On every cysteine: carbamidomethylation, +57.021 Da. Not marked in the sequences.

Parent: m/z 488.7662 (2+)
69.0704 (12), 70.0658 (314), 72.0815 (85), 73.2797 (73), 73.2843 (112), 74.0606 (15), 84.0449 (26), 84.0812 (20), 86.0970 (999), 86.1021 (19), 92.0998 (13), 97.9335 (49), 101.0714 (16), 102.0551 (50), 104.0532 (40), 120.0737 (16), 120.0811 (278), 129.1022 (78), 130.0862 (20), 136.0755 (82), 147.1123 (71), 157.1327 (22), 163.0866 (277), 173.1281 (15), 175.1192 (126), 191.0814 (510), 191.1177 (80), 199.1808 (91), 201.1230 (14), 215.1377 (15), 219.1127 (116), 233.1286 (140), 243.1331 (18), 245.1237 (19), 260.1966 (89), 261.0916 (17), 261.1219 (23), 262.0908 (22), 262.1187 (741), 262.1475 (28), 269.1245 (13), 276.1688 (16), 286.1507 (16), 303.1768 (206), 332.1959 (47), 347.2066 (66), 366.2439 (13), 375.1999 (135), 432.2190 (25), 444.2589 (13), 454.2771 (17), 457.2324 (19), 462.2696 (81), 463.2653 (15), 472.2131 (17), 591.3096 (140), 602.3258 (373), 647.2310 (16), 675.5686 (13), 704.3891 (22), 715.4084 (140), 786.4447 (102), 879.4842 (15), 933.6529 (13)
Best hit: (carb)-FALIGEQR
Estimated probability: 0.90
Chemical formula: C43H69N13O13
Bonds covered: 7 of 7
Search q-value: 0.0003
Annotation:
imm(E-18) 84.04
imm(L/I) 86.10
imm(Q) 101.07
imm(E) 102.06
imm(F) 120.08
a1 163.09
y1 175.12
b1 191.08
y4^2+ 245.12
b2 262.12
y2-17 286.15
y2 303.18
a3 347.21
b3 375.20
y3 432.22
y4-17 472.21
y5 602.33
y6 715.41
y7 786.44

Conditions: Sample: Nematostella vectensis. Peptides were generated by digestion with trypsin. Instrument and fragmentation method: Q Exactive, HCD.